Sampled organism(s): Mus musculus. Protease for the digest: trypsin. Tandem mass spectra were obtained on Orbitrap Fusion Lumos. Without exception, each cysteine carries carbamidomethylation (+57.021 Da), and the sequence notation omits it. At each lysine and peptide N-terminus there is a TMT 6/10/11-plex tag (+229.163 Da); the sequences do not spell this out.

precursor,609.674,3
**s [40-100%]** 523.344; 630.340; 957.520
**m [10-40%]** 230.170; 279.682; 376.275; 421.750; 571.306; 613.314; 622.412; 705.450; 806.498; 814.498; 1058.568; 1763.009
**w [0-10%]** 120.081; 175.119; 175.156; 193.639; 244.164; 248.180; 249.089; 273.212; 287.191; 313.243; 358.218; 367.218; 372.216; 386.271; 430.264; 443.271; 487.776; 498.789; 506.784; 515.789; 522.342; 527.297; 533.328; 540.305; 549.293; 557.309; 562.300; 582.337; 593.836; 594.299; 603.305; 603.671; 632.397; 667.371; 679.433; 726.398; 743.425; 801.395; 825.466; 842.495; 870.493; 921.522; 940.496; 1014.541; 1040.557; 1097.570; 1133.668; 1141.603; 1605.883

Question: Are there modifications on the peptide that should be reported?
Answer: Yes. What should be reported: oxidation on M8.

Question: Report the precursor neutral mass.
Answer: A neutral mass of 1826.000 Da follows from (m/z − 1.00728) × 3.

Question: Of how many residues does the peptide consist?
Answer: It has 11 residues.

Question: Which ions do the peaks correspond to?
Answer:
376.275	y1
523.344	y2
622.412	y3
870.493	y5
386.271	b1
193.639	b1 2+
630.340	b3
743.425	b4
372.216	b4 2+
842.495	b5
421.750	b5 2+
957.520	b6
1058.568	b7
603.305	b8 2+
705.450	y4-CH4SO
806.498	y5-CH4SO
921.522	y6-CH4SO
1133.668	y8-CH4SO
613.314	b3-NH3
726.398	b4-NH3
825.466	b5-NH3
940.496	b6-NH3
1040.557	b7-H2O
1141.603	b8-CH4SO
594.299	b8-H2O 2+
814.498	a5
603.671	precursor-H2O 3+
249.089	internal-TM[+15.9949]
120.081	imm. F
230.170	intact tag

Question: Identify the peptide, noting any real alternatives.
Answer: REDIVDTM[+15.9949]VFK 99%

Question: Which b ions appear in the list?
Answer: b1, b3, b4, b5, b6, b7 and b8.

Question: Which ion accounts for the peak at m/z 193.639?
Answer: The identity of the m/z 193.639 peak is b1 2+: the first residue (R), charge 2+.

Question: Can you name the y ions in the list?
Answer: y1, y2, y3 and y5.